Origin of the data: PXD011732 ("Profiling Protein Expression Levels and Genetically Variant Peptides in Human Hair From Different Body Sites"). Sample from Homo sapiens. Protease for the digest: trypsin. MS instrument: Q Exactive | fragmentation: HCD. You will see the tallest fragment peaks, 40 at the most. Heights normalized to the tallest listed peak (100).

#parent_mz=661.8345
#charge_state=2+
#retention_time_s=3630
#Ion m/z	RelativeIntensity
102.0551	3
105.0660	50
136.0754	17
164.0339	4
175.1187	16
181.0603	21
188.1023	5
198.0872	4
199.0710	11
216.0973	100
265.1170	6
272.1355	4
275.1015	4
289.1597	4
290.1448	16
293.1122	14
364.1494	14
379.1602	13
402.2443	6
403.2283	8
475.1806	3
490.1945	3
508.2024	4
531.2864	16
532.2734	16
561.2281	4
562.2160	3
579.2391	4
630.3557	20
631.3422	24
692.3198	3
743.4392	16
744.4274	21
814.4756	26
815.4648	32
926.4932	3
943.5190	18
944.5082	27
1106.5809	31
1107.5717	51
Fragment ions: 175.1187 y1 +R; 290.1448 y2 +N(deam); 403.2283 y3 +I; 532.2734 y4 +E; 631.3422 y5 +V; 744.4274 y6 +L; 815.4648 y7 +A; 944.5082 y8 +E; 1107.5717 y9 +Y; 216.0973 b2 +SQ; 379.1602 b3 +Y; 508.2024 b4 +E; 579.2391 b5 +A; 692.3198 b6 +L; 272.1355 y2-H2O; 926.4932 y8-H2O; 198.0872 b2-H2O; 199.0710 b2-NH3; 490.1945 b4-H2O; 561.2281 b5-H2O; 562.2160 b5-NH3; 188.1023 a2; 265.1170 internal YE-CO; 275.1015 internal YE-H2O; 293.1122 internal YE; 364.1494 internal YEA; 102.0551 immonium E; 136.0754 immonium Y
Candidate: SQYEALVEIN(deam)R (possible); alternatively SQYEALVEINR with an M+1 precursor (unlikely)